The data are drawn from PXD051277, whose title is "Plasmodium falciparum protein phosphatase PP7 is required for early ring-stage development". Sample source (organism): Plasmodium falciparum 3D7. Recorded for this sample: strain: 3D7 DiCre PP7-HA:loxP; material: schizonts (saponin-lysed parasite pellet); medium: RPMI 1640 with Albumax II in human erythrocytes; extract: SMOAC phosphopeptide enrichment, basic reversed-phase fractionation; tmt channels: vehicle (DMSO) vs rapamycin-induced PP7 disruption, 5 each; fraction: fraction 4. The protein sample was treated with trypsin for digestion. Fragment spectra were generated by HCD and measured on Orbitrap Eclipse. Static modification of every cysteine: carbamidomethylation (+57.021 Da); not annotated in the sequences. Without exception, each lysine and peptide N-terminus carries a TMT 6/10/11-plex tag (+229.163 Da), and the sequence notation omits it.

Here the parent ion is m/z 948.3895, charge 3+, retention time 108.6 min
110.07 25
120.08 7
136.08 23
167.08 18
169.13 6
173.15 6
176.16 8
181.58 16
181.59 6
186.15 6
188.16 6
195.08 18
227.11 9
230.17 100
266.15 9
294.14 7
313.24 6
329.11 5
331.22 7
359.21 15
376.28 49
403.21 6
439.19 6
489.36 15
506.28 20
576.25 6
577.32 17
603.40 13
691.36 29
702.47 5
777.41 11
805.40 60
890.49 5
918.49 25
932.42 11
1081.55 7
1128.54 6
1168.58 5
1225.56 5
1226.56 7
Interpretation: EFANNIYSS(ph)PS(ph)PVLSSSHT(ph)EHA (0.20); or EFANNIYSS(ph)PSPVLS(ph)SSHT(ph)EHA (0.10); or EFANNIYSS(ph)PSPVLSS(ph)SHT(ph)EHA (0.10); or EFANNIYSS(ph)PSPVLSSS(ph)HT(ph)EHA (0.10); or none of these (0.50)
Observed mass: 2842.147 Da
Annotation (top candidate): imm H = 110.07; imm F = 120.08; imm Y = 136.08; y2 = 227.11; whole tag = 230.17; a1 = 331.22; b1 = 359.21; y4-H3PO4 = 439.19; b2 = 506.28; y5-H3PO4 = 576.25; b3 = 577.32; b4 = 691.36; a5 = 777.41; b5 = 805.40; a6 = 890.49; b6 = 918.49; b7 = 1081.55; b8 = 1168.58